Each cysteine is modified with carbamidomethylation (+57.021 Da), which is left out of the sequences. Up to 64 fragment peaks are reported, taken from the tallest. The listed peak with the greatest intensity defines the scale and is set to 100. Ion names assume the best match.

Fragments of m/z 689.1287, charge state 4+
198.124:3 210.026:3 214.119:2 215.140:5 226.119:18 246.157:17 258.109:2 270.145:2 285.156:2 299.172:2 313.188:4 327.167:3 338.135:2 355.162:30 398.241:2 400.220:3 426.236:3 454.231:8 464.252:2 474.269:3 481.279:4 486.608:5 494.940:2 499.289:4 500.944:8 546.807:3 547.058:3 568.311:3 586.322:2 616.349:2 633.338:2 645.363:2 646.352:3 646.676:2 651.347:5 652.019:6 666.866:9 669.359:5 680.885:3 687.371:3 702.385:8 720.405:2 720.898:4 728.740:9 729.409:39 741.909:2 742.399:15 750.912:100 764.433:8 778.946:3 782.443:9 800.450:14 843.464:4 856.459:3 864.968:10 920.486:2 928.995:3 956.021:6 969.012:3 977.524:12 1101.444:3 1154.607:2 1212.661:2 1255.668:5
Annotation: 246.157 = y2 | 474.269 = y4 | 616.349 = y10(2+) | 666.866 = y11(2+) | 702.385 = y12(2+) | 750.912 = y13(2+) | 500.944 = y13(3+) | 864.968 = y15(2+) | 928.995 = y16(2+) | 977.524 = y17(2+) | 652.019 = y17(3+) | 215.140 = b2 | 400.220 = b4 | 499.289 = b5 | 586.322 = b6 | 687.371 = b7 | 800.450 = b8 | 1154.607 = b11 | 741.909 = y13-18(2+) | 742.399 = y13-17(2+) | 856.459 = y15-17(2+) | 920.486 = y16-17(2+) | 969.012 = y17-17(2+) | 481.279 = b5-18 | 568.311 = b6-18 | 669.359 = b7-18 | 782.443 = b8-18 | 198.124 = int. PQ-28 | 226.119 = int. PQ | 258.109 = int. QE | 270.145 = int. PAT | 285.156 = int. GQV | 299.172 = int. IGQ | 355.162 = int. PQE | 398.241 = int. IGQV | 454.231 = int. PQEV
Top hit: TIGQVSTIPQEVPATSK(carb)TRLEVEAR
Match confidence: 0.80

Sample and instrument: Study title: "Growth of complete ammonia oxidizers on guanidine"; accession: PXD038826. Sample: Candidatus Nitrospira inopinata. Proteins were proteolysed with trypsin. Which instrument and fragmentation? Q Exactive HF and HCD.